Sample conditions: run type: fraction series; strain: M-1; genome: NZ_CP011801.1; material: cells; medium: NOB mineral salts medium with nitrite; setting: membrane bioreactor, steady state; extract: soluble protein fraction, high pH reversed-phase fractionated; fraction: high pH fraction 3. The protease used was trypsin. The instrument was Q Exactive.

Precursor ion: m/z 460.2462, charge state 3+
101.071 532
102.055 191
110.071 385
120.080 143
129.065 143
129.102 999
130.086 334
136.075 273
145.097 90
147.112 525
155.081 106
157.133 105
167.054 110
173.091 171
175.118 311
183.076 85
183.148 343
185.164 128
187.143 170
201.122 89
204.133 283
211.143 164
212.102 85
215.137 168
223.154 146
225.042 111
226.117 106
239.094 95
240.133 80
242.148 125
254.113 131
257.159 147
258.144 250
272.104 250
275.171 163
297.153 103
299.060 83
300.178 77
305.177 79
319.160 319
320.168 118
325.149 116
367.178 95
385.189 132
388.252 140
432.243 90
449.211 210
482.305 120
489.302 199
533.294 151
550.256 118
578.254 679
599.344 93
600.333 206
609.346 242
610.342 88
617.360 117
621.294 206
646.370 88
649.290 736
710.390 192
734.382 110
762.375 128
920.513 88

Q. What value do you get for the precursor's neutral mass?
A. 1377.717 Da = 3 × (m/z − 1.00728).

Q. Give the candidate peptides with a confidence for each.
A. RYEEALQTLQK
Match probability: 0.99

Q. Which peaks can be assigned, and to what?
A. imm(Q) (101.07) | imm(E) (102.06) | y1-H2O (129.10) | y1-NH3 (130.09) | imm(Y) (136.08) | y1 (147.11) | y2-H2O (257.16) | y2-NH3 (258.14) | y2 (275.17) | y5-H2O²⁺ (300.18) | b2 (320.17) | b5²⁺ (325.15) | y3 (388.25) | b3 (449.21) | y4 (489.30) | a4 (550.26) | b4 (578.25) | y5-H2O (599.34) | y5-NH3 (600.33) | y5 (617.36) | a5 (621.29) | b5 (649.29) | a6 (734.38) | b6 (762.38)

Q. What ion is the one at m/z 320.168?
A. m/z: 320.168 | Ion: b2 | Description: the first 2 residues (RY), charge 1+

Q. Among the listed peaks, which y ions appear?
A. y1, y2, y3, y4 and y5.

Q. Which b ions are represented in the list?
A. b2, b3, b4, b5 and b6.

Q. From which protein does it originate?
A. Uncharacterized protein (NITMOv2_0971, A0A0K2G8Y3), residues 169 to 179.